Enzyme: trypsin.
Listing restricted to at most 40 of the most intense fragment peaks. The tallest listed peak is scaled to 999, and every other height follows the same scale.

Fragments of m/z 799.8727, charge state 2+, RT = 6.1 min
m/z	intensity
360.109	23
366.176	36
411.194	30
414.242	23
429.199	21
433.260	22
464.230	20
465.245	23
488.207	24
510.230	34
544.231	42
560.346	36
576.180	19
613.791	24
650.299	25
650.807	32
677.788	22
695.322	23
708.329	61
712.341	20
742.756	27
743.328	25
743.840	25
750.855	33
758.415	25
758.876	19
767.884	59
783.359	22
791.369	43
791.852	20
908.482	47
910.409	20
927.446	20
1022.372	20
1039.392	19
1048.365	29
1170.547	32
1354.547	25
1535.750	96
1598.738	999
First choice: LADEDM[Oxidation]NSFKADVK
Confidence: 90%
Modifications: oxidation on M6
Molecular formula: C67H107N17O26S
Theoretical neutral mass: 1597.7294 Da
Explained intensity: 64%
Bonds covered: 6 of 13
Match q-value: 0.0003
Stretches of unproven order: A2-D3, N7-F9, K10-K14
Matched peaks:
- precursor, 1598.74
- y8, 908.48
- precursor-NH3²⁺, 791.37
- b5, 544.23
- y5, 560.35
- y11²⁺+i, 650.81
- y10, 1170.55
- b4-H2O, 411.19
- y13²⁺, 743.33
- y11²⁺, 650.30
- y4-H2O, 414.24
- b4, 429.20
- b9-NH3, 1022.37
- b9, 1039.39